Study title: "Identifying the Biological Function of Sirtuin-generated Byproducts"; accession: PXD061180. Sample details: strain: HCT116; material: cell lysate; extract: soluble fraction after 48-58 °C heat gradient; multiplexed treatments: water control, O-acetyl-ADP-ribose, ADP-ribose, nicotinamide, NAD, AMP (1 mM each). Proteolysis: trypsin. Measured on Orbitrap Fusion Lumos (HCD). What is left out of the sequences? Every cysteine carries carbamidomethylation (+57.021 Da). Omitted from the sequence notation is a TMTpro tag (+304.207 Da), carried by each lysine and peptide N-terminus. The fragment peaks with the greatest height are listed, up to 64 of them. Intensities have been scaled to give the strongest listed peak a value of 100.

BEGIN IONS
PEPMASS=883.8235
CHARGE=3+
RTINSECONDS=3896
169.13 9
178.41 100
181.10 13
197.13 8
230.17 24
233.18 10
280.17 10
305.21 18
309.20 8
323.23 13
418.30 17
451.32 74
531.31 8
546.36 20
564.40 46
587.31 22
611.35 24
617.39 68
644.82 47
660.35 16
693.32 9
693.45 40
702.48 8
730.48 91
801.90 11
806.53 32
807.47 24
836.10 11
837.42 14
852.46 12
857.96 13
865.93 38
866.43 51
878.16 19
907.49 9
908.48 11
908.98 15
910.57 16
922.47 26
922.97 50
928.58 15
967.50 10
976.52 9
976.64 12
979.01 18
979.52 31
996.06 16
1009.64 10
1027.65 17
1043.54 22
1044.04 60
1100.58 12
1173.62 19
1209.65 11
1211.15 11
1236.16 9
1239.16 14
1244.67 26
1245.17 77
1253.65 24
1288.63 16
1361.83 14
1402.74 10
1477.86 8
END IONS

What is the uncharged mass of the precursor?
That works out to 2648.449 Da: (m/z − 1.00728) × 3.

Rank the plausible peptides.
PEELREDDVGTGAGLLEIK
Probability: 99%
Other possibilities: none found

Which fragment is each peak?
451.32 -> y1 +K, 564.40 -> y2 +I, 693.45 -> y3 +E, 806.53 -> y4 +L, 976.64 -> y6 +GL, 1361.83 -> y11, 531.31 -> b2 +PE, 660.35 -> b3 +E, 1173.62 -> b7, 587.31 -> b7++, 1288.63 -> b8 +D, 644.82 -> b8++, 801.90 -> b12++, 837.42 -> b13++ +A, 865.93 -> b14++ +G, 922.47 -> b15++ +L, 979.01 -> b16++ +L, 1043.54 -> b17++ +E, 852.46 -> y14-NH3++, 878.16 -> parent-NH3+++, 305.21 -> intact tag, 866.43 -> b14++ isotope, 922.97 -> b15++ isotope, 979.52 -> b16++ isotope

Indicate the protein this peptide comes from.
T-complex protein 1 subunit gamma (CCT3, P49368), residues 335 to 353.

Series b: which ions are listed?
b2, b3, b7, b8, b12, b13, b14, b15, b16 and b17.

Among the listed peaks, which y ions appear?
y1, y2, y3, y4, y6 and y11.